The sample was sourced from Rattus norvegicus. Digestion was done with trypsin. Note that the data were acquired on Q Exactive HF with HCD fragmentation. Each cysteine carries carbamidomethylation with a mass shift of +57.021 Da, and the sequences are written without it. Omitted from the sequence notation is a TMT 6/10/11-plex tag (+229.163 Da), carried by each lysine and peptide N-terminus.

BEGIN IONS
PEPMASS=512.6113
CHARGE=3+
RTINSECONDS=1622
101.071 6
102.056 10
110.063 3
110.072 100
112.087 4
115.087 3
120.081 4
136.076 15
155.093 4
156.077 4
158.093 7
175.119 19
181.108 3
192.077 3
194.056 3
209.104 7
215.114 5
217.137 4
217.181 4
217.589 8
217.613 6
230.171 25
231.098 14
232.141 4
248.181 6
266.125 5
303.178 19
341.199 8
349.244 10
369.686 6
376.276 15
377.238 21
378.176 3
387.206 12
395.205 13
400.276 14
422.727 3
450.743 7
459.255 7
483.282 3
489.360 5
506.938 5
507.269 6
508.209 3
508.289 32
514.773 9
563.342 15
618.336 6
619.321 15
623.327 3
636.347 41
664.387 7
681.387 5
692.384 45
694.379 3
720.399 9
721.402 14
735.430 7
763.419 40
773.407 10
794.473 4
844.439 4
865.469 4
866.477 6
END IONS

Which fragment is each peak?
110.072 is imm(H); 692.384 is b4; 636.347 is y5; 763.419 is b5; 508.289 is y4; 230.171 is intact tag; 175.119 is y1; 619.321 is y5-NH3; 136.076 is imm(Y); 563.342 is b3; 400.276 is b2; 395.205 is y3; 387.206 is y6^2; 102.056 is imm(E); 773.407 is y6; 514.773 is b7^2; 450.743 is b6^2; 735.430 is a5; 158.093 is y1-NH3; 664.387 is a4; 209.104 is int. AH; 101.071 is imm(Q); 507.269 is p-NH3^3 M+1; 506.938 is p-NH3^3; 266.125 is int. HQ; 215.114 is y2-NH3; 112.087 is imm(R-NH3); 232.141 is y2; 844.439 is y7; 181.108 is int. AH-CO; 378.176 is y3-NH3; 422.727 is y7^2

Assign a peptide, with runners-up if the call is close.
GLYEAHQLYGR
Reliability: almost certain, 99%
Not ruled out: n/a

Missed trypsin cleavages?
Zero missed sites.

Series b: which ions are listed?
b2, b3, b4, b5, b6 and b7.

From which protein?
Glutathione hydrolase 7 (Ggt7, Q99MZ4), residues 238 to 248.

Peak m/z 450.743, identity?
At m/z 450.743: b6^2, corresponding to the first 6 residues (GLYEAH), charge 2+.